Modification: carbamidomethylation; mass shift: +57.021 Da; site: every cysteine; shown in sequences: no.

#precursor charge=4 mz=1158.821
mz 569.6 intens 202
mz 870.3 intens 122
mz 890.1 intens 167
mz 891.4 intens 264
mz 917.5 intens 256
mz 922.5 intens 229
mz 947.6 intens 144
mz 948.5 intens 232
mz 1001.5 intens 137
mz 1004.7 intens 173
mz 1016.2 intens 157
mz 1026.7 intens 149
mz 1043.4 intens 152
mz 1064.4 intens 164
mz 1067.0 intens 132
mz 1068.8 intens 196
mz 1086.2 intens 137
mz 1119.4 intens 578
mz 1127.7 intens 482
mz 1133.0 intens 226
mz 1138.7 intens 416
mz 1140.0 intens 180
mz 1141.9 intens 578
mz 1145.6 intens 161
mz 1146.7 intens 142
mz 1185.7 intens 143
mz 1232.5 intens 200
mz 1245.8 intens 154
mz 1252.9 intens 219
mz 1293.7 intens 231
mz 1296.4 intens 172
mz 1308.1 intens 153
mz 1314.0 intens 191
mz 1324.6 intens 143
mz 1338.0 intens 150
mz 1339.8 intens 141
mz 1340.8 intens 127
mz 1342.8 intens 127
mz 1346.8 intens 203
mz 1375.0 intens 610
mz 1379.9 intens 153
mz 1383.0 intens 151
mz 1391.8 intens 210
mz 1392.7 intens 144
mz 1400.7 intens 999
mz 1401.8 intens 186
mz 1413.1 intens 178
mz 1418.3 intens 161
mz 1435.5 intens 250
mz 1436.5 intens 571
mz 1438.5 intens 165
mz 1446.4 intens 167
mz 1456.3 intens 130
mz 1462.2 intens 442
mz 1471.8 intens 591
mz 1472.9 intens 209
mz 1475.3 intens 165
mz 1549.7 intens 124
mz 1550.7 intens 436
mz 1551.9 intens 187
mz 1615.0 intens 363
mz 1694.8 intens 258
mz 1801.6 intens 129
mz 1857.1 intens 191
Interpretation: no confident match
Measured neutral mass: 4631.255 Da

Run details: Origin (species): Mus musculus. Sample details: strain: 4T1; material: extracellular vesicles; treatment: paclitaxel; time: 72 h; medium: EV-depleted medium with 5% FBS. Which instrument? LTQ Orbitrap Elite. Fragment masses are of low resolution, good to about 0.5 m/z.